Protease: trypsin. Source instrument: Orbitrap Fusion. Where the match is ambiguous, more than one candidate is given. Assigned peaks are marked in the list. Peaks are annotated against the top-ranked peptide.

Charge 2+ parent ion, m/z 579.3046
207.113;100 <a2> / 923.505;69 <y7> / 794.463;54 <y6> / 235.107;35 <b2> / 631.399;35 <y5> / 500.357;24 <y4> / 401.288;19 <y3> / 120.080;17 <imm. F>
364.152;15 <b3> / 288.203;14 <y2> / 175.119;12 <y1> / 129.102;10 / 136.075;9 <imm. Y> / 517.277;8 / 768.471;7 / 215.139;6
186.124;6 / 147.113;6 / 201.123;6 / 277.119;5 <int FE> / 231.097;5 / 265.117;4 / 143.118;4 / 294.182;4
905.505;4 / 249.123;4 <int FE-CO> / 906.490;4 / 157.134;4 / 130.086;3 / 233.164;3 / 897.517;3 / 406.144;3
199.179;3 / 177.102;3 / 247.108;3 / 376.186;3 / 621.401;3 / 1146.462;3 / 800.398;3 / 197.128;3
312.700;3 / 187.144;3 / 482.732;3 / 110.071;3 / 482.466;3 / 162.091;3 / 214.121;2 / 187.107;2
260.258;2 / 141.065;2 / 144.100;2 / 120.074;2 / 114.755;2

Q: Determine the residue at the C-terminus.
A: R (arginine).

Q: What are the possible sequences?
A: {"SFEYMVIIR": 0.99}

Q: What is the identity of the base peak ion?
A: The peak at m/z 207.113 belongs to a2, i.e. the first 2 residues (SF), charge 1+, minus CO.